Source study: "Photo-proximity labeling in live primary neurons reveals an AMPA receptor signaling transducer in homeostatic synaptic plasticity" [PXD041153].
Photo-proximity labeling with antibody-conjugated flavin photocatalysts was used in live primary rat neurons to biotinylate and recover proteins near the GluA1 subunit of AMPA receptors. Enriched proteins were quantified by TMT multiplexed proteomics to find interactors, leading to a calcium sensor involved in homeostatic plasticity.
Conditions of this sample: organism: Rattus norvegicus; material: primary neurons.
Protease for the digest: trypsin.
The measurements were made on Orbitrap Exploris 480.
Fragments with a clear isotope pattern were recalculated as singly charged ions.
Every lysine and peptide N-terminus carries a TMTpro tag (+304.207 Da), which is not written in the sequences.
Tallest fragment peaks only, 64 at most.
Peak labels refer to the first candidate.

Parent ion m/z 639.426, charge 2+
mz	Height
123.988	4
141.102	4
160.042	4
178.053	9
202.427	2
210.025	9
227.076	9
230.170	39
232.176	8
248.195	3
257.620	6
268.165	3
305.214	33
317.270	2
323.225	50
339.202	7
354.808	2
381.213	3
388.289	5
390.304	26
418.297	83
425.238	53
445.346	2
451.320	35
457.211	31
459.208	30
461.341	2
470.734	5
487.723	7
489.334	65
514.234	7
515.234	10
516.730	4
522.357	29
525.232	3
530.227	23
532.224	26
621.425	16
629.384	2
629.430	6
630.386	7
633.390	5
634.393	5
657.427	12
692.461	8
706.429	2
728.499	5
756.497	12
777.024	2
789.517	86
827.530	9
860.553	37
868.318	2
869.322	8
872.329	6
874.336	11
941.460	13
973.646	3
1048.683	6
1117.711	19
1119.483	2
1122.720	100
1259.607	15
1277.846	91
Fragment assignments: 451.320 (y1) | 522.357 (y2) | 621.425 (y3) | 692.461 (y4) | 789.517 (y5) | 860.553 (y6) | 418.297 (b1) | 489.334 (b2) | 657.427 (b4) | 756.497 (b5) | 827.530 (b6) | 390.304 (a1) | 461.341 (a2) | 629.430 (a4) | 728.499 (a5) | 1277.846 (parent) | 268.165 (internal PAV) | 339.202 (internal APAV) | 305.214 (cleaved tag)
Possible identities:
1. IAPAVAK (high)
Molecular formula: C47[13C]14H106N10[15N]4O14; Matched intensity: 50%; Backbone bonds with an ion: 6 of 6; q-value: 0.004; Observed mass: 1276.837 Da